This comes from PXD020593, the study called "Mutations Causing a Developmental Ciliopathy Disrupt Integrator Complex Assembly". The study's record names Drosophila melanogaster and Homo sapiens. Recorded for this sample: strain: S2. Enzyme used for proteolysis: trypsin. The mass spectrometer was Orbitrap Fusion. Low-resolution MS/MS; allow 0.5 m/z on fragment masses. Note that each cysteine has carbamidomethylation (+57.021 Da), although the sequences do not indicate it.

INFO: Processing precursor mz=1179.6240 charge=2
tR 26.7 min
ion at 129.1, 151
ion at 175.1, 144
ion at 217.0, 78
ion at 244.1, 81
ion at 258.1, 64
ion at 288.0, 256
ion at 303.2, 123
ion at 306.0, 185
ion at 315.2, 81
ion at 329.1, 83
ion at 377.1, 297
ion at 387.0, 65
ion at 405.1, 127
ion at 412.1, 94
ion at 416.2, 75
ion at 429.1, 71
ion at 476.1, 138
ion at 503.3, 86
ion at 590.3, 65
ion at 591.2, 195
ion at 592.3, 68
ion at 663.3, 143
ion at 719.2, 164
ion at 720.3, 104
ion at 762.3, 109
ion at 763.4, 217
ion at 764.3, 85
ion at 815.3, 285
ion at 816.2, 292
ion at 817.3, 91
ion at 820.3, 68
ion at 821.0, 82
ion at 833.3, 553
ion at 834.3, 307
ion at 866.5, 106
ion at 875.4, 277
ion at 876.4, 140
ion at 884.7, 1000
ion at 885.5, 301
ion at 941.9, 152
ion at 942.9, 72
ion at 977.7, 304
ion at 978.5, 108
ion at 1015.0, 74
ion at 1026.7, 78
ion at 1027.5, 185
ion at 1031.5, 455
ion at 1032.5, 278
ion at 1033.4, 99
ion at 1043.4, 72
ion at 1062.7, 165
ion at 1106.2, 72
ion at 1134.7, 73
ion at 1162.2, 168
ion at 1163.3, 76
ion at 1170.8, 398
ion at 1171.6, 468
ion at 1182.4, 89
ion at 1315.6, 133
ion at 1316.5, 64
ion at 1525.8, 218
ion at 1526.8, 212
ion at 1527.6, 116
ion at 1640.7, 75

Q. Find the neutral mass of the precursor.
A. It comes to 2357.233 Da, via (m/z − 1.00728) × 2.

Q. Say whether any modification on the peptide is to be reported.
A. The answer is no.

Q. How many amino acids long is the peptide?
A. 22 amino acid residues.

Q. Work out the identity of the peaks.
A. 175.1 [y(1)], 217.0 [b(2)-18], 288.0 [b(3)-18], 303.2 [y(3)], 306.0 [b(3)], 377.1 [a(4)], 387.0 [b(4)-18], 405.1 [b(4)], 416.2 [y(4)], 476.1 [b(5)], 503.3 [y(5)], 590.3 [y(11)^2], 591.2 [b(6)], 592.3 [b(6) M+1], 663.3 [y(6)], 719.2 [b(7)], 762.3 [y(7)], 763.4 [y(14)^2], 815.3 [b(8)-18], 816.2 [b(8)-17], 817.3 [b(8)-17 M+1], 820.3 [y(15)^2], 833.3 [b(8)], 834.3 [b(8) M+1], 875.4 [y(8)], 876.4 [y(8) M+1], 884.7 [y(16)^2], 941.9 [y(17)^2], 977.7 [y(18)^2], 1031.5 [y(10)], 1032.5 [y(10) M+1], 1043.4 [b(10)], 1062.7 [y(20)^2], 1106.2 [y(21)^2], 1170.8 [p-18^2], 1171.6 [p-17^2], 1315.6 [y(12)], 1316.5 [y(12) M+1], 1525.8 [y(14)], 1526.8 [y(14) M+1]

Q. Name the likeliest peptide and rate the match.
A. {"FSAVADKNPLHFGVIVCSLGAR": "99%"}

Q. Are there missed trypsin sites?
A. 1 (after K7).

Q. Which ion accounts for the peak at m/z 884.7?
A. Identity of m/z 884.7: y(16)^2 - the last 16 residues (KNPLHFGVIVCSLGAR), charge 2+.

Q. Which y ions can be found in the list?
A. y1, y3, y4, y5, y6, y7, y8, y10, y11, y12, y14, y15, y16, y17, y18, y20 and y21.

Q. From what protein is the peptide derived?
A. FACT complex subunit spt16 (dre4, Q8IRG6, Drosophila melanogaster), residues 258 to 279.